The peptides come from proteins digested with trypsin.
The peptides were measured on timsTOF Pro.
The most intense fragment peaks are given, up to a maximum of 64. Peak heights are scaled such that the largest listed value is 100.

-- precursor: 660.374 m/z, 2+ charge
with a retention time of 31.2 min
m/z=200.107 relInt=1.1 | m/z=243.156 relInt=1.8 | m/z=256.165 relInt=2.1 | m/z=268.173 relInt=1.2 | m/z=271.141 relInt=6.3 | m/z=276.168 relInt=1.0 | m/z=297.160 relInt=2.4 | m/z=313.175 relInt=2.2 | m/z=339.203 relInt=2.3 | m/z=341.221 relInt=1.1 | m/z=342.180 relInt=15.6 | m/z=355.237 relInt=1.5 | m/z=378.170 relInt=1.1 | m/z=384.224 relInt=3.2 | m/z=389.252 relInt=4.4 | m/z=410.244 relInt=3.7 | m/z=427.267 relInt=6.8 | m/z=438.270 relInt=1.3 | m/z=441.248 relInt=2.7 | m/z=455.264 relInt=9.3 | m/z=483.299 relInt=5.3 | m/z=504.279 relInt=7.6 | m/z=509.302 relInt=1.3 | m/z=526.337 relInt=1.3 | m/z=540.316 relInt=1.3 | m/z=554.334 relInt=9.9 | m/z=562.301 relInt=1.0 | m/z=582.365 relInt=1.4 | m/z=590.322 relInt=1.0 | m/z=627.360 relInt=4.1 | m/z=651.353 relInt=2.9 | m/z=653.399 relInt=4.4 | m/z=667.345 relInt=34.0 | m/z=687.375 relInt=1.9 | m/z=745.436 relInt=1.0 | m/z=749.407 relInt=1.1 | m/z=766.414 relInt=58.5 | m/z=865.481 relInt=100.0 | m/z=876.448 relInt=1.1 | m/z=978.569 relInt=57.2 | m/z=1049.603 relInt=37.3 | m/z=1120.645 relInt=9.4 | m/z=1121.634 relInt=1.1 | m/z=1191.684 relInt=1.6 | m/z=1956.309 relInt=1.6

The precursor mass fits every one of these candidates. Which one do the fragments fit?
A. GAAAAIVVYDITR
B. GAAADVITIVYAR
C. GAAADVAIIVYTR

The answer is A, GAAAAIVVYDITR.

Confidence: confident, 99%
Fragment matches:
| m/z | ion |
|---|---|
| 865.481 | y(7) |
| 766.414 | y(6) |
| 978.569 | y(8) |
| 1049.603 | y(9) |
| 667.345 | y(5) |
| 342.180 | b(5) |
| 554.334 | b(7) |
| 1120.645 | y(10) |
| 455.264 | b(6) |
| 504.279 | y(4) |
| 427.267 | a(6) |
| 271.141 | b(4) |
| 389.252 | y(3) |
| 653.399 | b(8) |
| 256.165 | int AAI |
| 1191.684 | y(11) |
| 355.237 | int AAIV |
| 526.337 | a(7) |
| 200.107 | b(3) |
| 378.170 | int VYD |
| 276.168 | y(2) |